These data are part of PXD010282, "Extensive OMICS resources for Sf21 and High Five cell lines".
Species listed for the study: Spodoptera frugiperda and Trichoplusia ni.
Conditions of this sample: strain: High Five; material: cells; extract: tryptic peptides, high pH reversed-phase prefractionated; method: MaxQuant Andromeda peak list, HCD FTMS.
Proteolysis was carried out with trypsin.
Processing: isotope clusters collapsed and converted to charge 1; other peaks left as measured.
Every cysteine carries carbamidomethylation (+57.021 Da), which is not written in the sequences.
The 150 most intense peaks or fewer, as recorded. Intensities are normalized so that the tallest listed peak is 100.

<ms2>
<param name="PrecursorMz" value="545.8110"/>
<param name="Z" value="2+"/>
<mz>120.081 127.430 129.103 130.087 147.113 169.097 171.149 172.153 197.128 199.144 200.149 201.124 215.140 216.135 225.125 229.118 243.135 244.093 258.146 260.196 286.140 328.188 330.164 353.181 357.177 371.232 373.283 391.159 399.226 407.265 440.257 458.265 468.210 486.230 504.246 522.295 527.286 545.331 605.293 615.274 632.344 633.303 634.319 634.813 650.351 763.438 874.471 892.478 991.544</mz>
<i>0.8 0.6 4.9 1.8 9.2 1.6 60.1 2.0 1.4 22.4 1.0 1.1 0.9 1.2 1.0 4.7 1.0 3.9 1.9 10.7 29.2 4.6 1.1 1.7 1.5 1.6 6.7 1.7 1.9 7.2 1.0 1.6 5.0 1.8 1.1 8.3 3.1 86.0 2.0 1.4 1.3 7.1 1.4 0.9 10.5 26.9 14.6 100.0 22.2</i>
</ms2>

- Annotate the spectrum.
  147.11 [y1 +K] | 260.20 [y2 +L] | 407.27 [y3 +F] | 522.30 [y4 +D] | 650.35 [y5 +Q] | 763.44 [y6 +L] | 892.48 [y7 +E] | 991.54 [y8 +V] | 199.14 [b2 +VV] | 328.19 [b3 +E] | 129.10 [y1-H2O] | 130.09 [y1-NH3] | 632.34 [y5-H2O] | 874.47 [y7-H2O] | 171.15 [a2] | 201.12 [int(VE-CO)] | 215.14 [int(EL-CO)] | 225.13 [int(EL-H2O)] | 229.12 [int(VE)] | 243.14 [int(EL)] | 244.09 [int(QD)] | 357.18 [int(LQD)] | 391.16 [int(QDF)] | 504.25 [int(LQDF)] | 120.08 [immonium F] | 172.15 [a2 iso1] | 200.15 [b2 iso1]

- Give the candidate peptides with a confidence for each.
  VVELQDFLK
Probability: 99%